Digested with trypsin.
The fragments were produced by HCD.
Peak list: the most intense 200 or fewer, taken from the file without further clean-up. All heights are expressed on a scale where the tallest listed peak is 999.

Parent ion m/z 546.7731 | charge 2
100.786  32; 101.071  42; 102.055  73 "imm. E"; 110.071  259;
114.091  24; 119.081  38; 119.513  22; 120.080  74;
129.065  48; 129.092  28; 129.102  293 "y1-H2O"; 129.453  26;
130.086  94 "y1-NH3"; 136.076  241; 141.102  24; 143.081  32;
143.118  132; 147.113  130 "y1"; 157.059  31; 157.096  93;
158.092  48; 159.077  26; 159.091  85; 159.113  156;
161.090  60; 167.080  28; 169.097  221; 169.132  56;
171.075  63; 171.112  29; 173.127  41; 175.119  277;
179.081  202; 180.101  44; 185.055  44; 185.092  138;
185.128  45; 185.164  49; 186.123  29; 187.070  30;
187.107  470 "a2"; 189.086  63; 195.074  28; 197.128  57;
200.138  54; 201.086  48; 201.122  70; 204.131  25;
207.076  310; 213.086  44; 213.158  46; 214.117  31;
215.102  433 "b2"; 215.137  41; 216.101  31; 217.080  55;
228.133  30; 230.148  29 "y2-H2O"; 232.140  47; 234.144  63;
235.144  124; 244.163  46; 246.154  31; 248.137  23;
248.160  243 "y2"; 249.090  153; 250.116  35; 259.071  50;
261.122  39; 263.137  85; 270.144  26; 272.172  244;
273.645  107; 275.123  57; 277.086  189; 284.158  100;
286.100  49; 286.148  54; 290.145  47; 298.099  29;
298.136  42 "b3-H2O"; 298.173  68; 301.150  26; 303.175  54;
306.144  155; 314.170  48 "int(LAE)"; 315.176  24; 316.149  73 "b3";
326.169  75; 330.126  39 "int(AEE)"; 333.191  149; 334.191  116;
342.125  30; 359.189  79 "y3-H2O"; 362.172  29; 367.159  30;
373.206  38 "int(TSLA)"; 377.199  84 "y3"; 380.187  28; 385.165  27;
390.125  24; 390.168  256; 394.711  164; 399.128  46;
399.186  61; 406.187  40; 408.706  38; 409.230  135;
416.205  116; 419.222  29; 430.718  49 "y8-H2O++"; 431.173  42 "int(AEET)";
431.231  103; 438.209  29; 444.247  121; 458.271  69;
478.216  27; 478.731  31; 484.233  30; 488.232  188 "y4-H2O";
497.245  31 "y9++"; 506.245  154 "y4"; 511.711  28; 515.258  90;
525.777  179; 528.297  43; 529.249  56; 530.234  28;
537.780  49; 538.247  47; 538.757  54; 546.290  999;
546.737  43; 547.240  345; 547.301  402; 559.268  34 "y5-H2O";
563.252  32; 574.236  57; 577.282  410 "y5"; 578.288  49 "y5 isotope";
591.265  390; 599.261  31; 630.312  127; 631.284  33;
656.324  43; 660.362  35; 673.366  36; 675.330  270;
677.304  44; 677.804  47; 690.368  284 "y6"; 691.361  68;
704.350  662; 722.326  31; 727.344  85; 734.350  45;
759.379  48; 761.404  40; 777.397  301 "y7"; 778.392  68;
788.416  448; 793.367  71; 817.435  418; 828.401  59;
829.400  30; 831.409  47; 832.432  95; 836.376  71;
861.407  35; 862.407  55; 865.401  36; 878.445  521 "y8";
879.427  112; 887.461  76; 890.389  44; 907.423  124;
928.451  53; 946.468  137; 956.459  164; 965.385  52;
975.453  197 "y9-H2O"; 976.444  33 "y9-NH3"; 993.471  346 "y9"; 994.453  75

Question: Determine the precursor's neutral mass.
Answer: That works out to 1091.532 Da: (m/z − 1.00728) × 2.

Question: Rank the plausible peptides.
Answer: VDTSLAEETK [near certain]